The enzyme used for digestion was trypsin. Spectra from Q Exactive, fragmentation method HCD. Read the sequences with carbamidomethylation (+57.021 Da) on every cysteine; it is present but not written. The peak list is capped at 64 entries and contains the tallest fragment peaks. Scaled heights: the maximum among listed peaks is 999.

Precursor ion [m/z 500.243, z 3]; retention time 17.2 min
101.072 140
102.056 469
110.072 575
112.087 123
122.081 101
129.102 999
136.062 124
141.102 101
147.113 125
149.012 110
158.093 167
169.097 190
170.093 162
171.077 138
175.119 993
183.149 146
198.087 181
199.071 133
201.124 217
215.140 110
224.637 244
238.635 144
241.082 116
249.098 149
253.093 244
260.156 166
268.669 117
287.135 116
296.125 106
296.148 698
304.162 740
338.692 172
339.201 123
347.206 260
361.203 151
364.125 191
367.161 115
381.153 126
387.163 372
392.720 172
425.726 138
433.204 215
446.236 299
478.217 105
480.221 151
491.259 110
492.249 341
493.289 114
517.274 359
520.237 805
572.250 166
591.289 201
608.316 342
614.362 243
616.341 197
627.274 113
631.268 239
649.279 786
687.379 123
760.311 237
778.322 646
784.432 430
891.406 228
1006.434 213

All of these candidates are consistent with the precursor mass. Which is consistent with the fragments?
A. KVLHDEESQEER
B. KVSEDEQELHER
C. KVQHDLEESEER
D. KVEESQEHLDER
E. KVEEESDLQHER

Final answer: C, KVQHDLEESEER.

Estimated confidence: 0.99
Explained peaks: 101.07 imm(Q), 102.06 imm(E), 110.07 imm(H), 112.09 imm(R-17), 158.09 y1-17, 175.12 y1, 238.64 b4-17^2, 253.09 internal HD, 287.14 y2-17, 296.15 b5-17^2, 304.16 y2, 339.20 b3-17, 361.20 b6^2, 381.15 y6-17^2, 425.73 b7^2, 433.20 y3, 480.22 internal VQHD, 493.29 b4, 520.24 y4, 572.25 y9^2, 591.29 b5-17, 608.32 b5, 627.27 y10-18^2, 631.27 y5-18, 649.28 y5, 760.31 y6-18, 778.32 y6, 891.41 y7, 1006.43 y8